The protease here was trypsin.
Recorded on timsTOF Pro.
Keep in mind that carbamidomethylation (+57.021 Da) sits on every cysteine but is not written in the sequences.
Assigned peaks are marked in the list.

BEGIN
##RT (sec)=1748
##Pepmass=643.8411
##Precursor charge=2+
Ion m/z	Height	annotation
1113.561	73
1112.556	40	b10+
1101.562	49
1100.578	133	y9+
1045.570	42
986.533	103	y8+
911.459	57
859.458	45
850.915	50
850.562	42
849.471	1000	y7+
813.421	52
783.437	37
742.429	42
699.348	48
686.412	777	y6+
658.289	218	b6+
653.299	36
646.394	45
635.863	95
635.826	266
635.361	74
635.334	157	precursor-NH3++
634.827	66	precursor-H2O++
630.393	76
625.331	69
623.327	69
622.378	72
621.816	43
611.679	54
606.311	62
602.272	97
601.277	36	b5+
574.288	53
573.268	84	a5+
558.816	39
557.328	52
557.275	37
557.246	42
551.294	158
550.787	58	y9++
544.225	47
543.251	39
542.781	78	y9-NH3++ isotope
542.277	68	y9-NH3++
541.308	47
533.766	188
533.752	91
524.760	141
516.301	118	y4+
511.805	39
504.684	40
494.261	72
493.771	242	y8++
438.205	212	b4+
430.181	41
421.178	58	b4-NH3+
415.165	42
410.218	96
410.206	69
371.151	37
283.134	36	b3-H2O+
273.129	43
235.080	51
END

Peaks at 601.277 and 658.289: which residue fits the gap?
Spacing 57.012 -> glycine (G), residue mass 57.021.

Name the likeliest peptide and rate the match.
SVNHYGLLIDR [99%]